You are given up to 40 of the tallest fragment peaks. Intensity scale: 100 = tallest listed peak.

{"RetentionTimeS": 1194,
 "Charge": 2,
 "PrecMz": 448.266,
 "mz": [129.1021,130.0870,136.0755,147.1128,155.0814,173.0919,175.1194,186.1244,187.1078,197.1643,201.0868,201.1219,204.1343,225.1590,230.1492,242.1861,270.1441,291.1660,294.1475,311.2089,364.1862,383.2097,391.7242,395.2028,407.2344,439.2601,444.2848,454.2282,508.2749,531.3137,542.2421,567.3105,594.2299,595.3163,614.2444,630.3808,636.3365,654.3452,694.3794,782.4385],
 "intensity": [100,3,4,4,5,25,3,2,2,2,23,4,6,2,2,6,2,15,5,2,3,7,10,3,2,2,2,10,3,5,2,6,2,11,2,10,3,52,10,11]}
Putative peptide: LKSLYSGK, near certain
Calculated monoisotopic mass: 894.5175 Da
Bonds covered: 7 of 7
Peak identities: y1 (147.1128), y2 (204.1343), y3 (291.1660), y4 (454.2282), y5 (567.3105), y6 (654.3452), y7 (782.4385), y7^2+ (391.7242), b2 (242.1861), y1-H2O (129.1021), y1-NH3 (130.0870), y2-H2O (186.1244), y2-NH3 (187.1078), y6-H2O (636.3365), y7-NH3^2+ (383.2097), b2-NH3 (225.1590), b3-H2O (311.2089), precursor-H2O^2+ (439.2601), internal SLY (364.1862), Imm-Y (136.0755)

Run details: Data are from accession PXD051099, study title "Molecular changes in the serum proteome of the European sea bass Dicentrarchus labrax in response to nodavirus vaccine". The sample was taken from Dicentrarchus labrax. Conditions of this sample: material: blood serum. The protease used was trypsin. MS instrument: Orbitrap Exploris 480.